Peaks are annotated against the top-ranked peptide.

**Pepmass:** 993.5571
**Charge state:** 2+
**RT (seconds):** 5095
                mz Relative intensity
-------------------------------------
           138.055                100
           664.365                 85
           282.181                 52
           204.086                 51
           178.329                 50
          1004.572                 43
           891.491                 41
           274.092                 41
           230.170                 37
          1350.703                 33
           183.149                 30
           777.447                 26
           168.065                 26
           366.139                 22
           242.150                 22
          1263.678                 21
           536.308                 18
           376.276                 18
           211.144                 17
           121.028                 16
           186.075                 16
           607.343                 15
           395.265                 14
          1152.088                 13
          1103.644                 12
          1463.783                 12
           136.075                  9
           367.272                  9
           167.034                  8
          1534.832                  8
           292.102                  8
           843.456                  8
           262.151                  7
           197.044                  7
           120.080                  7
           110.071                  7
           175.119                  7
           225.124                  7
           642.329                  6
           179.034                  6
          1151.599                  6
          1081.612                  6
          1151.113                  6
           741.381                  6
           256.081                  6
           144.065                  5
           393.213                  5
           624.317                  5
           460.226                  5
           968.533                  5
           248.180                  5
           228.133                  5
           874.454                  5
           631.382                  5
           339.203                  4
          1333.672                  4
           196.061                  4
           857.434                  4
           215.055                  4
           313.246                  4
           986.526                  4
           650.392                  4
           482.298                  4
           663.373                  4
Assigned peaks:
376.276  y_1
536.308  y_2
607.343  y_3
664.365  y_4
777.447  y_5
891.491  y_6
1004.572  y_7
1103.644  y_8
1263.678  y_9
1350.703  y_10
1463.783  y_11
1534.832  y_12
242.150  b_2
339.203  b_3
874.454  y_6-NH3
1333.672  y_10-NH3
225.124  b_2-NH3
282.181  int. PIA
395.265  int. PIAL
460.226  int. LSC(+57.02)V
482.298  int. PIALS
642.329  int. PIALSC(+57.02)
230.170  intact tag
Hits: {"LQPIALSC(+57.02)VLNIGAC(+57.02)K(+229.16)": "secure"}
Modified residues: carbamidomethylation on C8, carbamidomethylation on C15 and a TMT 6/10/11-plex tag on K16 | Protein match: Peptidyl-prolyl cis-trans isomerase D (PPID, Q08752) | Position in protein: 268-283 | Measured neutral mass: 1985.100 Da | Stretches of unproven order: L1-Q2

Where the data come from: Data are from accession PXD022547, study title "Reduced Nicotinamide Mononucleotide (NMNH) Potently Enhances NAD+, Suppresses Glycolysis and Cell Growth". Sample species: Homo sapiens. Protease: trypsin. Acquisition details: instrument Orbitrap Fusion Lumos, fragmentation HCD.